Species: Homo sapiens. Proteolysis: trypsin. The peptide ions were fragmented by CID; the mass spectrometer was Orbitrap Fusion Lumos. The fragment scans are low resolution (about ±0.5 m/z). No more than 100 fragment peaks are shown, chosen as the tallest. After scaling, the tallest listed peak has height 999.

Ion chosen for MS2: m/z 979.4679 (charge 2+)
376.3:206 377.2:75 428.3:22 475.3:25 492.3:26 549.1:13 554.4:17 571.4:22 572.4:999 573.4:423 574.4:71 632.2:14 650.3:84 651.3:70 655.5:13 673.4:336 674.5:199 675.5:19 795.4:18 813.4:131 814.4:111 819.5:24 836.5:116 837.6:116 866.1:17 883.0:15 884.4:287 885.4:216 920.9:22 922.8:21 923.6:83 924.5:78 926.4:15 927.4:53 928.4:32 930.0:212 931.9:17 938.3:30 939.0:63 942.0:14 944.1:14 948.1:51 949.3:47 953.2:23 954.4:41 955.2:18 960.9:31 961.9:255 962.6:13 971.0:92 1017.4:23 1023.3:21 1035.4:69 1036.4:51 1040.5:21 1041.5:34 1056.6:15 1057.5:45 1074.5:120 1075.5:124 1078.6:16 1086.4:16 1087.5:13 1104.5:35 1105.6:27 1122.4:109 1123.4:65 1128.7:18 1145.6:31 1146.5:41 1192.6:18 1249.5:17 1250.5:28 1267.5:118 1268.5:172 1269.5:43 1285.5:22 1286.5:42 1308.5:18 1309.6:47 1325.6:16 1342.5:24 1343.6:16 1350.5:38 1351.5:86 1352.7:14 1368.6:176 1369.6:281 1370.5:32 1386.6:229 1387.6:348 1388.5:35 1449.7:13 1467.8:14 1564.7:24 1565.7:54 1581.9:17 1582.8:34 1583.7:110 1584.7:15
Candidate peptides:
- (tmt)-M(ox)DGTYAC(triox)SYTPVK(tmt)	90%
Modifications: a TMT 6/10/11-plex tag on the N-terminus, oxidation on M1, trioxidation on C7 and a TMT 6/10/11-plex tag on K13; Elemental formula: C78[13C]8H134N16[15N]2O29S2; Theoretical neutral mass: 1956.9215 Da; Mass error: -0.1 ppm; Backbone bonds with an ion: 10 of 12; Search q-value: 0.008; Protein match: Filamin-B (FLNB, O75369); Position in protein: 700-712; Species: Homo sapiens
Fragment matches: 376.3 is y1 | 475.3 is y2 | 572.4 is y3 | 673.4 is y4 | 836.5 is y5 | 923.6 is y6 | 1074.5 is y7 | 1145.6 is y8 | 492.3 is b2 | 650.3 is b4 | 813.4 is b5 | 884.4 is b6 | 1035.4 is b7 | 1122.4 is b8 | 1285.5 is b9 | 1386.6 is b10 | 1582.8 is b12 | 819.5 is y5-NH3 | 1057.5 is y7-NH3 | 1017.4 is b7-H2O | 1104.5 is b8-H2O | 1267.5 is b9-H2O | 1268.5 is b9-NH3 | 1368.6 is b10-H2O | 573.4 is y3 isotope | 1036.4 is b7 isotope | 1105.6 is b8-H2O isotope | 1123.4 is b8 isotope | 1269.5 is b9-NH3 isotope